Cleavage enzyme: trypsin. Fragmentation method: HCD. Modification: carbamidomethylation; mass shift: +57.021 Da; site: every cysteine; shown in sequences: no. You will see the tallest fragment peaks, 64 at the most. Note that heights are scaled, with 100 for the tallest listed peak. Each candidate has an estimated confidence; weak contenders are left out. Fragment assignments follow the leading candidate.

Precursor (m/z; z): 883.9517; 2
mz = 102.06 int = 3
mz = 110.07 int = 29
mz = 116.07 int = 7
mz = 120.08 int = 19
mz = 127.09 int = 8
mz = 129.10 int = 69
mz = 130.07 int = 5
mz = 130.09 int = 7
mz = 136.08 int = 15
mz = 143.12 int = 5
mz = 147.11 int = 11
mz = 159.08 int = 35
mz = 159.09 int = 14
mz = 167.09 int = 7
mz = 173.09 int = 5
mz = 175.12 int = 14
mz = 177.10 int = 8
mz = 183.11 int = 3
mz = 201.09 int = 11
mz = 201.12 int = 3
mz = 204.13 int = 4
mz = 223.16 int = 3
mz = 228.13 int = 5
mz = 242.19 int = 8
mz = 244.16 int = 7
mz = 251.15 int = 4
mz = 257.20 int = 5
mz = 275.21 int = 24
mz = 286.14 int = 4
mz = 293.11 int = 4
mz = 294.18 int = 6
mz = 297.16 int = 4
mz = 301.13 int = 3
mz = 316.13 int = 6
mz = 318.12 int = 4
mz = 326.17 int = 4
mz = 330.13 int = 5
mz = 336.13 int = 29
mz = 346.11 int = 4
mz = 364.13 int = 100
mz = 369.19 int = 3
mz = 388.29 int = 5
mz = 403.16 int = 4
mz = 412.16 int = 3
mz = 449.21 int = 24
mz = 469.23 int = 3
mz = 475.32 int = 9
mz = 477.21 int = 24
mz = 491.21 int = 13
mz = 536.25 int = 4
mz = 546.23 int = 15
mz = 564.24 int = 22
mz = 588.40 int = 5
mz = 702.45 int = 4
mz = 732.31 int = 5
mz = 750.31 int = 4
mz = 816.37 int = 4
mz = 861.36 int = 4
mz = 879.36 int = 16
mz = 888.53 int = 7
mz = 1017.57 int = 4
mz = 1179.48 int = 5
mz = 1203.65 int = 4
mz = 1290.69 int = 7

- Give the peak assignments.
  * 147.11 = y(1)
* 275.21 = y(2)
* 388.29 = y(3)
* 475.32 = y(4)
* 588.40 = y(5)
* 702.45 = y(6)
* 888.53 = y(7)
* 1017.57 = y(8)
* 1203.65 = y(9)
* 1290.69 = y(10)
* 364.13 = b(3)
* 477.21 = b(4)
* 564.24 = b(5)
* 750.31 = b(6)
* 879.36 = b(7)
* 1179.48 = b(9)
* 129.10 = y(1)-H2O
* 130.09 = y(1)-NH3
* 257.20 = y(2)-H2O
* 346.11 = b(3)-H2O
* 546.23 = b(5)-H2O
* 732.31 = b(6)-H2O
* 861.36 = b(7)-H2O
* 336.13 = a(3)
* 449.21 = a(4)
* 536.25 = a(5)
* 183.11 = internal LS-H2O
* 201.12 = internal LS
* 223.16 = internal HL-CO
* 228.13 = internal NL
* 242.19 = internal IK
* 251.15 = internal HL
* 301.13 = internal WN
* 316.13 = internal WE
* 403.16 = internal SWE
* 102.06 = imm. E
* 110.07 = imm. H
* 159.09 = imm. W

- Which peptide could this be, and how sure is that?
  #1 (-17.03)-QDHLSWEWNLSIKK - 0.99

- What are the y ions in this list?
  y1, y2, y3, y4, y5, y6, y7, y8, y9 and y10.